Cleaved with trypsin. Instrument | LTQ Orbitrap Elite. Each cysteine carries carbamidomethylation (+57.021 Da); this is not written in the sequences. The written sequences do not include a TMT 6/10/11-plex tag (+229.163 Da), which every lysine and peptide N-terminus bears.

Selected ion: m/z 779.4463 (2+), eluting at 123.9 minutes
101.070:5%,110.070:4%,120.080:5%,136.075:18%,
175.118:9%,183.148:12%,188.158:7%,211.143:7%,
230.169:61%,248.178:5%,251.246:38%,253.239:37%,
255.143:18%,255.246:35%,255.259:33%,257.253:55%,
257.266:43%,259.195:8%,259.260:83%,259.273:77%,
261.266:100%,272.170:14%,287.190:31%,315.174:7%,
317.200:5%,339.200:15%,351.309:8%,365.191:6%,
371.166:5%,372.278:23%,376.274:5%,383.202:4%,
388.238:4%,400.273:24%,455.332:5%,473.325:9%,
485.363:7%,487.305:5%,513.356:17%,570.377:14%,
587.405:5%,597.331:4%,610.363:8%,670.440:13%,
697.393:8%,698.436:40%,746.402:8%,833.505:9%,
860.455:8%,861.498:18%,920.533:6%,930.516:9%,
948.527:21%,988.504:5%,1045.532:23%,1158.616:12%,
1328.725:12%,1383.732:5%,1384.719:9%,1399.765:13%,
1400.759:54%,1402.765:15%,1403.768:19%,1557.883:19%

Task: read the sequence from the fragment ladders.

The precursor is at m/z 779.4463, its charge is 2+, and its neutral mass is 1556.878 Da.

y ions, from the C-terminus, starting at water plus a proton (19.018):
y1 175.118: +156.100 = R
y2 272.170: +97.052 = P
y(n) 610.363: +338.193 = an unread stretch
y(n) 697.393: +87.030 = S
y(n) 860.455: +163.062 = Y
y(n) 1045.532: +185.077 = a gap, perhaps A + N, or G + Q
y(n) 1158.616: +113.084 = L/I
From the last y ion to the intact peptide (MH+): 399.27 = a gap, perhaps A + V, or G + L/I, after taking off the terminal +229.16

Here is the b series, read from the N-terminus and starting from a proton (1.007):
b1 287.190: +286.183 = G with the terminal +229.16
b2 400.273: +113.083 = L/I
b3 513.356: +113.083 = L/I
b4 570.377: +57.021 = G
b5 698.436: +128.059 = Q
b6 861.498: +163.062 = Y
b7 948.527: +87.029 = S

So far the sequence reads GLLGQYS{338.193}PR, with masses in place of the unread parts. Read L as L or I.

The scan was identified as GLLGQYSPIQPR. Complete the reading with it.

338.193 = PIQ (calculated 338.195)
Its calculated mass is 1556.888 Da, and the precursor gives 1556.878.

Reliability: confident, 99%
Fragment assignments:
- 175.118: y1 +R
- 272.170: y2 +P
- 610.363: y5 +PIQ
- 697.393: y6 +S
- 860.455: y7 +Y
- 1045.532: y9 +GQ
- 1158.616: y10 +L
- 287.190: b1 +G
- 400.273: b2 +L
- 513.356: b3 +L
- 570.377: b4 +G
- 698.436: b5 +Q
- 861.498: b6 +Y
- 948.527: b7 +S
- 255.143: y2-17
- 383.202: y3-17
- 930.516: b7-18
- 259.195: a1
- 372.278: a2
- 485.363: a3
- 670.440: a5
- 833.505: a6
- 920.533: a7
- 1557.883: parent
- 339.200: int PIQ
- 101.070: imm(Q)
- 136.075: imm(Y)
- 230.169: tag ion